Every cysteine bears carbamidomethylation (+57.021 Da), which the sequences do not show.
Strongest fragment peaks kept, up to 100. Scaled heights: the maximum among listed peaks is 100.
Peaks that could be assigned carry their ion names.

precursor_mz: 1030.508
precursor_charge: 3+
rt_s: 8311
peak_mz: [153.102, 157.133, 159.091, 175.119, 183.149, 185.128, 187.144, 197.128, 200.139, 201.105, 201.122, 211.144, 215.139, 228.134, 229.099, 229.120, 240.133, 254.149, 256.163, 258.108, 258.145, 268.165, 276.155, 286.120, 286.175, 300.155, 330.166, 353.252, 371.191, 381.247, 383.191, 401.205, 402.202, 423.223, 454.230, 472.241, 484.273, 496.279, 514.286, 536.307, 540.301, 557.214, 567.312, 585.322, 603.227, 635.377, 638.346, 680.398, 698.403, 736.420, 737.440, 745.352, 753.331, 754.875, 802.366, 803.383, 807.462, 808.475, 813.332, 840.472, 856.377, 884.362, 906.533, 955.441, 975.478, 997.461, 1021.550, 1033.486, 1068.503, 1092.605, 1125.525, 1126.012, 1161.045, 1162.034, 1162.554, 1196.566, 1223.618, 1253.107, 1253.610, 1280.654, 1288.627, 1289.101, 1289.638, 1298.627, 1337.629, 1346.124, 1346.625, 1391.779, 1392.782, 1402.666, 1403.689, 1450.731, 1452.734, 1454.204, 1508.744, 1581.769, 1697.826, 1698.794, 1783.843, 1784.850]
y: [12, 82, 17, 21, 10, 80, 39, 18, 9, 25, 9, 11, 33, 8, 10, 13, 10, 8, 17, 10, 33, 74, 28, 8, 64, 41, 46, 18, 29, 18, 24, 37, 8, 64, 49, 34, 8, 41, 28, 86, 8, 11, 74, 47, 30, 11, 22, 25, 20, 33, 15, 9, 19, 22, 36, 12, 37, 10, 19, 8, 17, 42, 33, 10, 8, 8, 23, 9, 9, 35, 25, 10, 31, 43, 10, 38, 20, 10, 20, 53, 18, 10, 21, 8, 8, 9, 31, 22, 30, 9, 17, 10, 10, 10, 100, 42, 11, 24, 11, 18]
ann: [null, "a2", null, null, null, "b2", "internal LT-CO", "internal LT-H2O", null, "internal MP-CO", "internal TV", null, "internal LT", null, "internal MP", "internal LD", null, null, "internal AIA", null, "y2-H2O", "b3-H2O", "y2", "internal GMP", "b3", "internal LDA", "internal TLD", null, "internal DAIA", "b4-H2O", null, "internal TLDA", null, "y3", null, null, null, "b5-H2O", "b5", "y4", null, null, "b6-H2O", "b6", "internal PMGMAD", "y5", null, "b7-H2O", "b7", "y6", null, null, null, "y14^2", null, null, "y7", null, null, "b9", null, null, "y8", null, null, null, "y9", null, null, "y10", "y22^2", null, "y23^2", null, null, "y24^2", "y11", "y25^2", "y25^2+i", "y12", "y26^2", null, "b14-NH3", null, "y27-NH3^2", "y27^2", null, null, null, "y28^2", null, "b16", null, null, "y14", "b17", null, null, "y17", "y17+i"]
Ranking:
1. ALTLDAIAAANSGHSGMPMGMADVATVLFEK (99%)
Mods: none
Calculated mass: 3088.5032 Da
Share of listed intensity explained: 70%
Protein's organism: Ruegeria pomeroyi

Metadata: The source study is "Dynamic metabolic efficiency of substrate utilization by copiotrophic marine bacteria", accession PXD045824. Species in the dataset: Alteromonas macleodii and Ruegeria pomeroyi DSS-3. The sample: strain: DSS-3; material: cells; medium: acetate. The digest was prepared with trypsin. Tandem mass spectra were obtained on Orbitrap Fusion.